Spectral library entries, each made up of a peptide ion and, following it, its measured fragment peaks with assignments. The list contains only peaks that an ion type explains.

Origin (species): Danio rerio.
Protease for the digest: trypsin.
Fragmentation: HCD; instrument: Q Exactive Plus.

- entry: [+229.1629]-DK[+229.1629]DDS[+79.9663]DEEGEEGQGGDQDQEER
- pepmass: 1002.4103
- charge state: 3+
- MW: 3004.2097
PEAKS
[175.119, 19.45] = y1
[230.169, 9.35] = whole tag
[304.161, 15.73] = y2
[345.196, 13.65] = b1
[351.730, 4.29] = b2^2
[409.243, 34.42] = b3^2
[433.203, 4.92] = y3
[466.757, 42.68] = b4^2
[501.268, 13.66] = b5-H3PO4^2
[543.250, 3.85] = y4-H2O
[558.780, 34.42] = b6-H3PO4^2
[561.261, 27.55] = y4
[607.769, 13.23] = b6^2
[623.299, 5.24] = b7-H3PO4^2
[672.290, 4.08] = b7^2
[672.791, 4.94] = b7^2 iso1
[676.287, 6.70] = y5
[687.823, 7.55] = b8-H3PO4^2
[688.324, 8.00] = b8-H3PO4^2 iso1
[716.334, 6.90] = b9-H3PO4^2
[736.811, 9.19] = b8^2
[780.856, 16.36] = b10-H3PO4^2
[804.346, 22.10] = y6
[817.481, 4.92] = b3
[829.844, 6.56] = b10^2
[845.376, 15.96] = b11-H3PO4^2
[873.885, 7.41] = b12-H3PO4^2
[894.366, 3.84] = b11^2
[894.868, 4.62] = b11^2 iso1
[919.372, 3.81] = y7
[937.914, 5.97] = b13-H3PO4^2
[966.427, 4.28] = b14-H3PO4^2
[969.749, 100.00] = precursor-H3PO4^3
[996.407, 7.75] = precursor-H2O^3
[1033.416, 27.75] = y9
[1052.450, 6.05] = b16-H3PO4^2
[1144.443, 3.73] = y10-NH3
[1161.475, 3.95] = y10
[1173.995, 3.94] = b18-H3PO4^2
[1218.496, 19.07] = y11
[1347.540, 6.78] = y12
[1533.606, 8.43] = y14
END
Confidence: very strong

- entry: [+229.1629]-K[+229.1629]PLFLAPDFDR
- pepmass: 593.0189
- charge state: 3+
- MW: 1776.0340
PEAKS
[120.080, 22.02] = imm F
[158.092, 11.65] = y1-NH3
[175.118, 100.00] = y1
[183.148, 12.44] = int(PL-CO)
[211.143, 11.18] = int(PL)
[213.086, 14.68] = int(PD)
[230.169, 76.85] = whole tag
[273.118, 8.75] = y2-NH3
[294.216, 42.82] = b1^2
[325.149, 7.06] = y5^2
[342.743, 6.54] = b2^2
[358.210, 9.26] = int(PLF)
[399.284, 33.47] = b3^2
[437.212, 65.57] = y3
[472.818, 60.38] = b4^2
[475.179, 13.30] = int(PDFD)
[529.360, 49.21] = b5^2
[559.431, 8.00] = a1
[564.878, 61.76] = b6^2
[587.424, 30.08] = b1
[632.264, 6.64] = y5-NH3
[649.291, 37.39] = y5
[670.918, 37.63] = b8^2
[720.328, 23.56] = y6
[801.964, 14.04] = b10^2
[833.411, 18.30] = y7
[944.629, 8.92] = b4
[980.478, 16.09] = y8
[1057.712, 6.89] = b5
[1190.614, 48.68] = y10
END
Confidence: very strong

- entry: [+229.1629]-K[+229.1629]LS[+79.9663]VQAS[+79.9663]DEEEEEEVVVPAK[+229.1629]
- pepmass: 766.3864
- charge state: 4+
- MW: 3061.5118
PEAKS
[102.055, 22.16] = imm E
[171.148, 2.32] = int(VV-CO)
[199.143, 2.10] = int(VV)
[230.169, 10.01] = whole tag
[231.096, 2.53] = int(EE-CO)
[241.080, 13.06] = int(EE-H2O)
[259.091, 22.03] = int(EE)
[272.684, 21.58] = y3^2
[322.218, 2.16] = y4^2
[370.122, 5.77] = int(EEE-H2O)
[376.273, 21.96] = y1
[388.132, 5.47] = int(EEE)
[447.310, 11.06] = y2
[544.362, 100.00] = y3
[547.818, 4.38] = b5^2
[583.337, 4.14] = b6^2
[587.422, 2.22] = b1
[643.429, 18.25] = y4
[675.359, 5.79] = b8-H3PO4^2
[724.347, 2.69] = b8^2
[739.881, 5.83] = b9-H3PO4^2
[742.496, 7.07] = y5
[788.869, 6.41] = b9^2
[804.402, 11.29] = b10-H3PO4^2
[853.390, 13.26] = b10^2
[868.922, 12.07] = b11-H3PO4^2
[917.911, 11.51] = b11^2
[933.443, 9.66] = b12-H3PO4^2
[982.430, 8.39] = b12^2
[997.965, 6.21] = b13-H3PO4^2
[1046.953, 4.89] = b13^2
[1062.484, 15.78] = b14-H3PO4^2
[1111.473, 8.56] = b14^2
END
Confidence: very strong

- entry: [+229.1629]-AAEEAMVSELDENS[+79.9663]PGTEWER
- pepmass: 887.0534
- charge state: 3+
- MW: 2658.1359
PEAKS
[102.054, 17.50] = imm E
[104.052, 43.26] = imm M
[155.080, 5.58] = int(PG)
[159.090, 6.11] = imm W
[175.117, 39.40] = y1
[189.085, 6.27] = int(SE-CO)
[199.069, 8.69] = int(SE-H2O)
[217.080, 25.61] = int(SE)
[229.116, 7.37] = int(LD)
[230.168, 37.06] = whole tag
[245.074, 9.32] = int(DE)
[301.205, 6.16] = b1
[304.158, 17.75] = y2
[437.702, 6.26] = y7^2
[490.236, 38.28] = y3
[501.282, 8.01] = b3
[529.233, 5.75] = y9-H3PO4^2
[619.277, 18.87] = y4
[630.323, 28.37] = b4
[701.359, 100.00] = b5
[720.322, 9.49] = y5
[777.343, 9.61] = y6
[804.407, 7.10] = a6
[832.398, 96.39] = b6
[856.385, 7.56] = y7-H2O
[874.396, 66.41] = y7
[931.466, 36.55] = b7
[943.415, 13.06] = y8-H3PO4
[1000.486, 9.70] = b8-H2O
[1018.497, 11.25] = b8
[1057.457, 14.76] = y9-H3PO4
[1129.524, 7.87] = b9-H2O
[1147.538, 17.22] = b9
[1186.498, 6.88] = y10-H3PO4
[1301.526, 12.04] = y11-H3PO4
END
Confidence: very strong